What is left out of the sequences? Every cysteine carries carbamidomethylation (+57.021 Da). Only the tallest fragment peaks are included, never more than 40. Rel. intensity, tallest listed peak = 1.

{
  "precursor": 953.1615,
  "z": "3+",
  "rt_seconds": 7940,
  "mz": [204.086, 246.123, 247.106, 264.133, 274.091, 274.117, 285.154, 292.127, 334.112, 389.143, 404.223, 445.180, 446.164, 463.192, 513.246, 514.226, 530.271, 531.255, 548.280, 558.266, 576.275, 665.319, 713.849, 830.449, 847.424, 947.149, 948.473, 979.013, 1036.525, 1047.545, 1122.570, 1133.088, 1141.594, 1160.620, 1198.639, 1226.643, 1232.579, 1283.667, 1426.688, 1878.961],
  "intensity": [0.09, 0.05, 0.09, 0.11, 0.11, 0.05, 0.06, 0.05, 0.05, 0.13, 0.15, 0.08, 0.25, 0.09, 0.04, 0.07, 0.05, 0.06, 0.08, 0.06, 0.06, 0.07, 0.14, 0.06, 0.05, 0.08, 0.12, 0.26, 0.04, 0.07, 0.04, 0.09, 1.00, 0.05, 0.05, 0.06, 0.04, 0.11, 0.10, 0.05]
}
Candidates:
  QYNGIPLDGRPMNIQLVTSQIDTQR (confidence 90%)
Modifications: none
Formula: C122H201N37O40S
Bonds covered: 11 of 24
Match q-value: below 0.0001
Precursor neutral mass: 2856.463 Da
Residues whose order the peaks leave open: Q1-Y2, P6-L7, G9-Q15, S19-D22, T23-R25
Peak labels: a2 = 264.13 | b2-H2O = 274.12 | internal NGI = 285.15 | b2 = 292.13 | b3-NH3 = 389.14 | y3 = 404.22 | b4-H2O = 445.18 | b4-NH3 = 446.16 | b4 = 463.19 | a5 = 548.28 | b5-H2O = 558.27 | b5 = 576.28 | y7 = 847.42 | parent-H2O(3+) = 947.15 | y8 = 948.47 | y17(2+) = 979.01 | y18(2+) = 1036.53 | y9 = 1047.55 | y20-NH3(2+) = 1133.09 | y20(2+) = 1141.59 | y10 = 1160.62 | y22(2+) = 1226.64 | y23(2+) = 1283.67

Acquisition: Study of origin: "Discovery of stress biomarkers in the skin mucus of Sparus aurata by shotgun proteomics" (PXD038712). The analysed material came from Sparus aurata. Sample conditions: material: skin mucus; treatment: hypoxia. Protease used: trypsin. The instrument in this experiment was Q Exactive.